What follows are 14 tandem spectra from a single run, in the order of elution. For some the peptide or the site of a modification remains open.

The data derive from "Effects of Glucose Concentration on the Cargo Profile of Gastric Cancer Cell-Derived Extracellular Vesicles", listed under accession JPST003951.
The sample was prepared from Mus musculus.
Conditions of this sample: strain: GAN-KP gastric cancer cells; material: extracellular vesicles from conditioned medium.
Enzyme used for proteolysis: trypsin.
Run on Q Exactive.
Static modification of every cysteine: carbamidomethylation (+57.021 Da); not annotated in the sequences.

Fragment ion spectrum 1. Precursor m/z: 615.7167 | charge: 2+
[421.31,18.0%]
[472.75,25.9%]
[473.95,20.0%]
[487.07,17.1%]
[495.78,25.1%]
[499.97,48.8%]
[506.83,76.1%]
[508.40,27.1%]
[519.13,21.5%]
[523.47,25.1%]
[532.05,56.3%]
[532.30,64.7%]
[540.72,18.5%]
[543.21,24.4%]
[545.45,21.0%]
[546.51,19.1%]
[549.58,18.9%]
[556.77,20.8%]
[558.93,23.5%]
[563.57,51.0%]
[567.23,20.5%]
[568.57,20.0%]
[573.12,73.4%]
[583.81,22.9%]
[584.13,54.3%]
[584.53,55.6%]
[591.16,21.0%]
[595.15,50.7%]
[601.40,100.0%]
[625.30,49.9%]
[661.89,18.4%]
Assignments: none made
Ranked matches: none found

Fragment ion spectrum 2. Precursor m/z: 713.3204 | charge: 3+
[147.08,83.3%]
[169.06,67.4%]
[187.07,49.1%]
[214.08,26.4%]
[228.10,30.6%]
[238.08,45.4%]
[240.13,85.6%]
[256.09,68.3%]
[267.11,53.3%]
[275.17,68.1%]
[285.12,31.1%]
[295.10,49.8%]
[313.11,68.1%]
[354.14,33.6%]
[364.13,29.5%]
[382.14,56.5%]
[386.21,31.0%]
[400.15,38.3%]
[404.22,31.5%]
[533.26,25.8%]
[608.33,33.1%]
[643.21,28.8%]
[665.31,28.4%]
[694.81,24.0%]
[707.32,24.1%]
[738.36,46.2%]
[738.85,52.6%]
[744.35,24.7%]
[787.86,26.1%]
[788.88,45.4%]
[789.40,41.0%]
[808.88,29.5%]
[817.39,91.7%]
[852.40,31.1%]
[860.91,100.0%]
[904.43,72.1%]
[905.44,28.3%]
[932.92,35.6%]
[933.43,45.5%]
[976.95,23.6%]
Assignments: none made
Ranked matches: unknown

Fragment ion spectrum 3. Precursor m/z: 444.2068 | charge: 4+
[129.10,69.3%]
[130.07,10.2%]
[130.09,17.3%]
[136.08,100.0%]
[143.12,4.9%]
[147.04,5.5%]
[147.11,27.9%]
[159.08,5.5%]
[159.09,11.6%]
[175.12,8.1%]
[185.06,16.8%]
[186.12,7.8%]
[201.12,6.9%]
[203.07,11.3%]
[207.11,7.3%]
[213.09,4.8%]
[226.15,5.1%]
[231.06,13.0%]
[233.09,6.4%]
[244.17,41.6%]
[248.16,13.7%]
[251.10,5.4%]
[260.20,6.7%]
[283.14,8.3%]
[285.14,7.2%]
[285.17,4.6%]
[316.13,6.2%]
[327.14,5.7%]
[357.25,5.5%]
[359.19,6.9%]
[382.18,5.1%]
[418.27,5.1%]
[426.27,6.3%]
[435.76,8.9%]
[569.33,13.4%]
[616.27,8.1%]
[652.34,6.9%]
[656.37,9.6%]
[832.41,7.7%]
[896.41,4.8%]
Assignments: 129.10 (y1-H2O), 130.09 (y1-NH3), 136.08 (Y immonium), 147.11 (y1), 159.09 (W immonium), 248.16 (y2), 251.10 (a2), 359.19 (y3-H2O), 382.18 (y6-H2O++), 652.34 (y5), 832.41 (y7-CH4SO), 896.41 (y7)
Ranked matches:
- YDGKWEVDEM[Oxidation]KETK | 0.90
Chemical formula: C77H116N18O28S
Bonds covered: 4 of 13
Species: Mus musculus

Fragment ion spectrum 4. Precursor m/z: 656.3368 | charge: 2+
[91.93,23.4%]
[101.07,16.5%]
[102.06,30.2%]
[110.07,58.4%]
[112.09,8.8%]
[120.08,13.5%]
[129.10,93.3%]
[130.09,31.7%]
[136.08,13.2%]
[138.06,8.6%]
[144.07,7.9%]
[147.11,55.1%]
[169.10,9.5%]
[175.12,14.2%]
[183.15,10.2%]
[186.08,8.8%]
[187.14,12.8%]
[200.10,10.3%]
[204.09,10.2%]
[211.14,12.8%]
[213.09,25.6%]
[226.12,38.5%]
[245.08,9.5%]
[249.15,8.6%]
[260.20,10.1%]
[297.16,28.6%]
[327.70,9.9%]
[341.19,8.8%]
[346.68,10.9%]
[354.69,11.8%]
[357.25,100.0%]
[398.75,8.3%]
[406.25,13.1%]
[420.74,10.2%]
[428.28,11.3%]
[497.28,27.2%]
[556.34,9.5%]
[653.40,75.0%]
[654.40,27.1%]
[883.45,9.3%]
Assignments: none made
Ranked matches: unknown

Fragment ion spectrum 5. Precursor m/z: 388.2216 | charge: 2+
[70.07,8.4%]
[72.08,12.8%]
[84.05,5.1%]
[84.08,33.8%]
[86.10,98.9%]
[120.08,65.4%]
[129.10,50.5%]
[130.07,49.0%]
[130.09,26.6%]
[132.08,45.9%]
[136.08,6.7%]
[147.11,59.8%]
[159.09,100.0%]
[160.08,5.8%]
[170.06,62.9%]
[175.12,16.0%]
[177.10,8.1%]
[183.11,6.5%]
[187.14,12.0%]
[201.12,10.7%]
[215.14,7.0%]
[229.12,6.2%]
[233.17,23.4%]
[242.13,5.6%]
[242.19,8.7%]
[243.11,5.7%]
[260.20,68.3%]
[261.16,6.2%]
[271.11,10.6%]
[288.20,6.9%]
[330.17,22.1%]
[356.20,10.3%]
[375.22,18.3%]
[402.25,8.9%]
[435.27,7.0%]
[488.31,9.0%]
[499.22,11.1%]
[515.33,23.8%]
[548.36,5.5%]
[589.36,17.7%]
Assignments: none made
Ranked matches: no confident match

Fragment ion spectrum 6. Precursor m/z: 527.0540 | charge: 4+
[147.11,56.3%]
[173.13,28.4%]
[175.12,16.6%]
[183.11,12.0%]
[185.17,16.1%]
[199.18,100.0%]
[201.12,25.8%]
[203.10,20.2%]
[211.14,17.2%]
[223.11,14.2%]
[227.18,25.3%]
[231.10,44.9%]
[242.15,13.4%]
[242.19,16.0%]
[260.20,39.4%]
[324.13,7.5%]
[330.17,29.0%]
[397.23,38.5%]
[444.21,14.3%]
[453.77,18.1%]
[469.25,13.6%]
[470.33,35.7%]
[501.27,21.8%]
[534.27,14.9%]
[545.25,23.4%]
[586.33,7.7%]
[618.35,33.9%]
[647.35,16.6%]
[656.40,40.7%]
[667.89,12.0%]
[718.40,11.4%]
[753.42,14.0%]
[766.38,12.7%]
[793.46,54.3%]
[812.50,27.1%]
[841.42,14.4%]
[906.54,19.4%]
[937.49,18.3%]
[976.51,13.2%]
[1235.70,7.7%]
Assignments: none made
Ranked matches: unassigned

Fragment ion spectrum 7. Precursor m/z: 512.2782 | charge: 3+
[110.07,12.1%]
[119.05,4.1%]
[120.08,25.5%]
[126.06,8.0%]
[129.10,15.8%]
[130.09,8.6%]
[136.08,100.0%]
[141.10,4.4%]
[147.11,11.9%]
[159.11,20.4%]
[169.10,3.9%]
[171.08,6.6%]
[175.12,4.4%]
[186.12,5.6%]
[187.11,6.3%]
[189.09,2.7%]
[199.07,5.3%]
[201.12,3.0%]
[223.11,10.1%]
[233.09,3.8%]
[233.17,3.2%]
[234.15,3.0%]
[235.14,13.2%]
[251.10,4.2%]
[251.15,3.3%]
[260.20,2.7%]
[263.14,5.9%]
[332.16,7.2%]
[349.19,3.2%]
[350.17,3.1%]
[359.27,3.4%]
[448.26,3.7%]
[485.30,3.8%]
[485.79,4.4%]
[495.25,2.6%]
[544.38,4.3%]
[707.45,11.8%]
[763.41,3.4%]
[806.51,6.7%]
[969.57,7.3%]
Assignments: none made
Ranked matches: no peptide assigned

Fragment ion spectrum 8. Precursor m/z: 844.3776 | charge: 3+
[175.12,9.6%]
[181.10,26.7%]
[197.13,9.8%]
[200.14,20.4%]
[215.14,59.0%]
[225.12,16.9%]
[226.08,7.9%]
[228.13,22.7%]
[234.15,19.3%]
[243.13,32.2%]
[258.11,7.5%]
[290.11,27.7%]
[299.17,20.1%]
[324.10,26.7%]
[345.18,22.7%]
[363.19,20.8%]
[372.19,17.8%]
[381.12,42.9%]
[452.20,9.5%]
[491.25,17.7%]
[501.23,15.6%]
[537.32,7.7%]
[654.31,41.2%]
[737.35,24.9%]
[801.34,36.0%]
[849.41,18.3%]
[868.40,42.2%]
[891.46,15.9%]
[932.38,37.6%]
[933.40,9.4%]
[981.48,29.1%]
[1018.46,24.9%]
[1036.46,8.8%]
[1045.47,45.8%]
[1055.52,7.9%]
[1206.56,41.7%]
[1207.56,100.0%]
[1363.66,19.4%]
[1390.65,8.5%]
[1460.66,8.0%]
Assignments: 200.14 (int. KA), 215.14 (a2), 225.12 (b2-H2O), 234.15 (y2), 243.13 (b2), 258.11 (int. QE), 345.18 (y3-H2O), 363.19 (y3), 372.19 (b3-H2O), 491.25 (y4), 654.31 (y5), 737.35 (y6-CH4SO), 801.34 (y6), 849.41 (b7-H2O), 932.38 (y7), 981.48 (y8-CH4SO), 1036.46 (b9-NH3), 1045.47 (y8)
Ranked matches:
- ELFYKADGESCSVLMM[Oxidation]YQESK | 0.90
Chemical formula: C109H167N25O38S3
Bonds covered: 8 of 20
Species: Bos taurus

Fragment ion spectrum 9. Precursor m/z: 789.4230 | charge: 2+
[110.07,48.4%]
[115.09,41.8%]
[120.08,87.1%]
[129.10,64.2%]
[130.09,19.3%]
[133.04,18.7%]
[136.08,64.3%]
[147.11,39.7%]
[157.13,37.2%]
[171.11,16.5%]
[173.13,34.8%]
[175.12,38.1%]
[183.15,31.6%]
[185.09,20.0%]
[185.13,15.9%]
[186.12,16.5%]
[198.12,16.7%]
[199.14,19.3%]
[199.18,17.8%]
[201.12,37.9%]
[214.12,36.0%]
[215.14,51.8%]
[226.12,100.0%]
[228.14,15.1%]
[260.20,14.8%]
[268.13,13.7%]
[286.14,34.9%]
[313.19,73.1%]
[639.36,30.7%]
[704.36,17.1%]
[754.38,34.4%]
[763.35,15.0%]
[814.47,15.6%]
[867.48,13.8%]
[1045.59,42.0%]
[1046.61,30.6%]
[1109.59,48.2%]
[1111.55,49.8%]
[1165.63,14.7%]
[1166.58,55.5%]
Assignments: none made
Ranked matches: no confident match

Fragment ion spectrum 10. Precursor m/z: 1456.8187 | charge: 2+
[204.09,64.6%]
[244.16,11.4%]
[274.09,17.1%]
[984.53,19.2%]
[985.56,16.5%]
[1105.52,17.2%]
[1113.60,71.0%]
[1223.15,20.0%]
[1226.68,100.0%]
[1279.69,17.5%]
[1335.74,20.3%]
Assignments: 244.16 (y2), 984.53 (b9), 1113.60 (b10), 1226.68 (b11)
Ranked matches:
- RVAESTQVLELPFKGDDITMVLILPK | 0.60

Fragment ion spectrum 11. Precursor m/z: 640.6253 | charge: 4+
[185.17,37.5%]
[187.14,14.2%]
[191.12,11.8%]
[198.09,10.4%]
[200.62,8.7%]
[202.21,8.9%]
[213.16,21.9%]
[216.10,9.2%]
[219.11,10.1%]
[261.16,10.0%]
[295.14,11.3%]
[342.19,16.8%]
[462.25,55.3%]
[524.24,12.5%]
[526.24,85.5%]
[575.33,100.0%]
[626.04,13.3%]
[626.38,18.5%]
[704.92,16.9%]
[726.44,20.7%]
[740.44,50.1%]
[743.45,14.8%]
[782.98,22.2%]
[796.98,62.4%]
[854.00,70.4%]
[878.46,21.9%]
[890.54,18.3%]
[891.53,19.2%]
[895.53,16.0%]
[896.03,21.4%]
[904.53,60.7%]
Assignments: 185.17 (int. LV-CO), 198.09 (int. NT-H2O), 213.16 (int. LV), 216.10 (int. NT), 261.16 (int. FL), 342.19 (b3), 462.25 (y4-CH4SO), 526.24 (y4), 575.33 (y5-CH4SO), 704.92 (b12++), 740.44 (b13++), 796.98 (b14++), 854.00 (b15++), 895.53 (b16-H2O++), 896.03 (b16-H2O++ isotope), 904.53 (b16++)
Ranked matches:
- ANRPFLVLIREVALNTIIFM[Oxidation]GR | 0.90
Chemical formula: C117H195N33O29S
Bonds covered: 7 of 21
Species: Mus musculus

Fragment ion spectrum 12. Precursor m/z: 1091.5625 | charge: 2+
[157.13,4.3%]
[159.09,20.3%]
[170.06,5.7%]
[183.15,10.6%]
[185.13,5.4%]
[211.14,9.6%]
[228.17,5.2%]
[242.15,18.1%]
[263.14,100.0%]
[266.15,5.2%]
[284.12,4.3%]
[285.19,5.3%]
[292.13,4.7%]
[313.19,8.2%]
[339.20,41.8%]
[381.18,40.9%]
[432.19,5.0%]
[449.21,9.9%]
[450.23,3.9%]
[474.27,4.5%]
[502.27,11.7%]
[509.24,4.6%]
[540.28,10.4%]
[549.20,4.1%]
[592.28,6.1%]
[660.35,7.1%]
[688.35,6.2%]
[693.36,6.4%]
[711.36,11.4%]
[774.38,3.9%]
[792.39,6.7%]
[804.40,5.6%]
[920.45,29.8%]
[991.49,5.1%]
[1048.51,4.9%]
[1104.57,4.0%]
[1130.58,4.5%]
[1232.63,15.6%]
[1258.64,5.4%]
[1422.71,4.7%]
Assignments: none made
Ranked matches: unidentified

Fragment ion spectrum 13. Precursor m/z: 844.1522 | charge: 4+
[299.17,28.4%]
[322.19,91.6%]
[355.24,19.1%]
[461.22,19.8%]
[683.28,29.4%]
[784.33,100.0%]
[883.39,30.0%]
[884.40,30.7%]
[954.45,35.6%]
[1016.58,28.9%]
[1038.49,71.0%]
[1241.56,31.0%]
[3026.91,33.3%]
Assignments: 322.19 (y2), 683.28 (y5), 784.33 (y6), 883.39 (y7), 884.40 (y7 isotope)
Ranked matches:
- KKMDLIDLEDETIDAEVM[Oxidation]NSLAVTMDDFR | 0.35
- KKM[Oxidation]DLIDLEDETIDAEVMNSLAVTMDDFR | 0.25
Localization is not certain.

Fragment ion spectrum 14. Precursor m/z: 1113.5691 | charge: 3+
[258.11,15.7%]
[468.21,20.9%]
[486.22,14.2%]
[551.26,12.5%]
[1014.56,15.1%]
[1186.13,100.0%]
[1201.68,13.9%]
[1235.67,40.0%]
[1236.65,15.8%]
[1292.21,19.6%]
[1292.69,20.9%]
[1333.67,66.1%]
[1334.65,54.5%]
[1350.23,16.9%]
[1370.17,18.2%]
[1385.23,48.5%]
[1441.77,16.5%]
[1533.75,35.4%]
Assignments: none made
Ranked matches: unidentified